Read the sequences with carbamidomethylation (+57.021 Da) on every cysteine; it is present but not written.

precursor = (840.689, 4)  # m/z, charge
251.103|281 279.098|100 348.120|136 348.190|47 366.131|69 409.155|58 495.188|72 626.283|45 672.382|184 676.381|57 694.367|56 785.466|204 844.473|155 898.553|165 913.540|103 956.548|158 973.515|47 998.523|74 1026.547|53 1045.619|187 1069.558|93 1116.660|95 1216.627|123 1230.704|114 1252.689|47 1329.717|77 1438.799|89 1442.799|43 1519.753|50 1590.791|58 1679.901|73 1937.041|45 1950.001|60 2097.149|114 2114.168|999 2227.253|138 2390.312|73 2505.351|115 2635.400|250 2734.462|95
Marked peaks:
251.10	a2
279.10	b2
348.12	b3-18
366.13	b3
409.16	int. MNY
495.19	b4-18
626.28	b5
672.38	y6
676.38	int. PPRPLD
785.47	y7
898.55	y8
1045.62	y9
1116.66	y10
1230.70	y11
1252.69	y22^2
1438.80	y13
2097.15	y19-17
2114.17	y19
2227.25	y20
2390.31	y21
2635.40	y23
2734.46	y24
Best match: DYSFLVMNYLPPRPLDAHNAFILGQQIAR
Estimated confidence: 0.99
Elemental formula: C155H235N41O41S
Calculated monoisotopic mass: 3358.7285 Da
Cleavages seen: 15 of 28
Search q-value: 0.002
Precursor neutral mass: 3358.727 Da

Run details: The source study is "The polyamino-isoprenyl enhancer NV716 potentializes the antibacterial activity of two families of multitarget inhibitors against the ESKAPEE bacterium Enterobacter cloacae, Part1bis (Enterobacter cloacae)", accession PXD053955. Sample: Enterobacter cloacae. Recorded for this sample: strain: ATCC 23355; material: cell lysate; extract: streptavidin enrichment of click-labelled proteins. The digesting enzyme was trypsin. Instrument = Q Exactive Plus. These are deconvoluted peaks, so an ion of higher charge, the precursor included, can appear at its 1+ m/z.